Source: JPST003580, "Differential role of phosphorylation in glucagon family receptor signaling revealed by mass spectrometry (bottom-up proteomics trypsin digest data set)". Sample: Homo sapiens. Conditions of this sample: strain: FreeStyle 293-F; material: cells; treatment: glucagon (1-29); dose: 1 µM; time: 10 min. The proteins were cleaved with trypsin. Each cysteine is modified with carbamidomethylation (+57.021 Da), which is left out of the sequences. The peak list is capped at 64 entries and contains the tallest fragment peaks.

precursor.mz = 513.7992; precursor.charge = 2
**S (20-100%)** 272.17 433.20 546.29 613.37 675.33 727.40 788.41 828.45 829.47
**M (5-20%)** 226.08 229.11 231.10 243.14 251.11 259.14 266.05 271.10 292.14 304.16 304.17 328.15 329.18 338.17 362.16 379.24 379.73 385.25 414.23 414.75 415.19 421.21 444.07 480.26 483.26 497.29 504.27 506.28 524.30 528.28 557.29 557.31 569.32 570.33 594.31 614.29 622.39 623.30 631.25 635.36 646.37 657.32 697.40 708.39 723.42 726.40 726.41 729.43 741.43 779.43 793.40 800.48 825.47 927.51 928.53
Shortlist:
  VVSQLLDPR - almost certain
Mods: none | Chemical formula: C45H79N13O14 | Calculated mass: 1025.5869 Da | Precursor mass error: -3.0 ppm | Explained intensity: 30% | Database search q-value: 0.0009 | Protein match: Importin-9 (IPO9, Q96P70) | Species: Homo sapiens | Precursor neutral mass: 1025.584 Da
Marked peaks: 272.17: y2, 414.23: b4, 483.26: y4-17, 613.37: y5, 622.39: b6-18, 723.42: y6-18, 741.43: y6, 828.45: y7, 927.51: y8